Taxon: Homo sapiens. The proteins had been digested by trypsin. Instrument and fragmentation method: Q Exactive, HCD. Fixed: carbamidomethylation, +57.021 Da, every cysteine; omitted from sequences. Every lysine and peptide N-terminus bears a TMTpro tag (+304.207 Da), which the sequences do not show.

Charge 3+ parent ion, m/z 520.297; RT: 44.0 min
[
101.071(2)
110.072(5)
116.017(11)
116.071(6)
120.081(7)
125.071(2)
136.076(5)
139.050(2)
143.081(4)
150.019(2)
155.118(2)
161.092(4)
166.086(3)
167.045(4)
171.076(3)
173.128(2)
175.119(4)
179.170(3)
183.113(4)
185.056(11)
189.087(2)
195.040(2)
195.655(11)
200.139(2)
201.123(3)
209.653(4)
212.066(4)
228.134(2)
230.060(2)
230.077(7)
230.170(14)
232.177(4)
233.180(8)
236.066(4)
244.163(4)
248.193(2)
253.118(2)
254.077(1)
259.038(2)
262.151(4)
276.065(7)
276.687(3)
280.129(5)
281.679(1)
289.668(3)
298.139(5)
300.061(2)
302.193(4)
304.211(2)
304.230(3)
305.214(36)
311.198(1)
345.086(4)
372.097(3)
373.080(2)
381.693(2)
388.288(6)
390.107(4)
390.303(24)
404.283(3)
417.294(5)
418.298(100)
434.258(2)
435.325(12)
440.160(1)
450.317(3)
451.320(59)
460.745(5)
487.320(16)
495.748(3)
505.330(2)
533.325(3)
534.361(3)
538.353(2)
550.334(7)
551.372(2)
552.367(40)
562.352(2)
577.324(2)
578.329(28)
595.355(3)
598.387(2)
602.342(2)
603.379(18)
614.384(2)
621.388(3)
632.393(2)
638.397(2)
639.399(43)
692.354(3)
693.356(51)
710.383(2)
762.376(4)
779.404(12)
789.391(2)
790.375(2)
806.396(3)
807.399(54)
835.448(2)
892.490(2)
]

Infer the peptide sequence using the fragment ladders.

The precursor has m/z 520.297 and charge 3+, which gives a neutral mass of 1557.869 Da.

y series, C-terminal end first, starting from the mass of water plus a proton (19.018):
y1 451.320: +432.302 = K(+304.21)
y2 552.367: +101.047 = T
y3 639.399: +87.032 = S
From the final y ion to the full peptide (MH+): 919.48 = unidentified residues

Reading the b ions from the N-terminus, with a proton (1.007) as the start:
b1 418.298: +417.291 = L/I with the terminal +304.21
b2 578.329: +160.031 = C(+57.02)
b3 693.356: +115.027 = D
b4 807.399: +114.043 = N

Joining the ladders at b 807.399 and y 639.399: 113.09 = L/I

The peptide that matches is LCDNLSTK, with a calculated mass of 1557.868 Da. These steps cannot tell L from I.

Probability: 0.99
Explained peaks:
| m/z | ion |
|---|---|
| 161.09 | ST-28 internal |
| 171.08 | ST-18 internal |
| 173.13 | LS-28 internal |
| 183.11 | LS-18 internal |
| 189.09 | ST internal |
| 200.14 | NL-28 internal |
| 201.12 | LS internal |
| 228.13 | NL internal |
| 230.08 | DN internal |
| 276.07 | CD internal |
| 276.69 | y2(2+) |
| 305.21 | whole tag |
| 311.20 | y3-18(2+) |
| 390.11 | CDN internal |
| 390.30 | a1 |
| 418.30 | b1 |
| 451.32 | y1 |
| 534.36 | y2-18 |
| 550.33 | a2 |
| 552.37 | y2 |
| 578.33 | b2 |
| 621.39 | y3-18 |
| 639.40 | y3 |
| 693.36 | b3 |
| 779.40 | a4 |
| 789.39 | b4-18 |
| 790.38 | b4-17 |
| 807.40 | b4 |